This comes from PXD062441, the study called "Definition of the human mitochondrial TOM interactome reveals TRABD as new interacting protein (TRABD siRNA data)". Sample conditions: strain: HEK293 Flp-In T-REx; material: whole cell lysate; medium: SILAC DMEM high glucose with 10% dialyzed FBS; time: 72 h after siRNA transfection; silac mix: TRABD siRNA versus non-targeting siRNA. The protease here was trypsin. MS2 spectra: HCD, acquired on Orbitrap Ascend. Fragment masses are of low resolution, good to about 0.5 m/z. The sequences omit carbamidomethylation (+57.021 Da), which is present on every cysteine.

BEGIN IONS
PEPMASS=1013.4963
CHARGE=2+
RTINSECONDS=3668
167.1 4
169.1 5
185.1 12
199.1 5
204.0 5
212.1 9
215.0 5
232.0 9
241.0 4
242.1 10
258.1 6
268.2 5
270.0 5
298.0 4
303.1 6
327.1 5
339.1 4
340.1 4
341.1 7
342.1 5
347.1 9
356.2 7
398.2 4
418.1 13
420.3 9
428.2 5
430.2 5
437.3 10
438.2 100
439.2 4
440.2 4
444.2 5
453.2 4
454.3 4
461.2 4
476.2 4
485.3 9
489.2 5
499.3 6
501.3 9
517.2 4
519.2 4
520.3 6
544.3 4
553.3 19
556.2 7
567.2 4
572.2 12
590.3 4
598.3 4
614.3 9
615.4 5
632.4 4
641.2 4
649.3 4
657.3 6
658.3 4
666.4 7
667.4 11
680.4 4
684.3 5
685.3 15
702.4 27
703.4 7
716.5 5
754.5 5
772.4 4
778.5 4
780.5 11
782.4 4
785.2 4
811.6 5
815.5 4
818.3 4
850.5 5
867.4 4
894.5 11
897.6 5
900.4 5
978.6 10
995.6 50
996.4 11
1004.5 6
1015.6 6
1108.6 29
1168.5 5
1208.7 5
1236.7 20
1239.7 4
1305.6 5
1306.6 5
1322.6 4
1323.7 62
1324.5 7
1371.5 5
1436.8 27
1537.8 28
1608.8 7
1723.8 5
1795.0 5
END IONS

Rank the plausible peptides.
1. ACADATLSQITNNIDPVGR(+10.01) | 99%

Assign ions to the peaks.
- y1-H2O, 167.1
- y1, 185.1
- a2, 204.0
- b2, 232.0
- y2, 242.1
- b3, 303.1
- y3, 341.1
- b4, 418.1
- y4-H2O, 420.3
- y4, 438.2
- y4 M+1, 439.2
- a5, 461.2
- b5, 489.2
- y5, 553.3
- b6-H2O, 572.2
- b6, 590.3
- y6-NH3, 649.3
- y6, 666.4
- b7-H2O, 685.3
- b8-H2O, 772.4
- y7, 780.5
- y8, 894.5
- b9-H2O, 900.4
- y9, 995.6
- y9 M+1, 996.4
- prec-H2O^2, 1004.5
- y10, 1108.6
- y11, 1236.7
- y12-H2O, 1305.6
- y12, 1323.7
- y12 M+1, 1324.5
- y13, 1436.8
- y14, 1537.8
- y15, 1608.8
- y16, 1723.8
- y17, 1795.0

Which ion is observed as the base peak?
The ion at m/z 438.2 is y4, corresponding to the last 4 residues (PVGR), charge 1+.

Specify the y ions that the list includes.
y1, y2, y3, y4, y5, y6, y7, y8, y9, y10, y11, y12, y13, y14, y15, y16 and y17.

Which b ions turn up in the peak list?
b2, b3, b4, b5 and b6.

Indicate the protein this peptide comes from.
Guanine nucleotide-binding protein G(I)/G(S)/G(T) subunit beta-1 (GNB1, P62873), residues 24 to 42.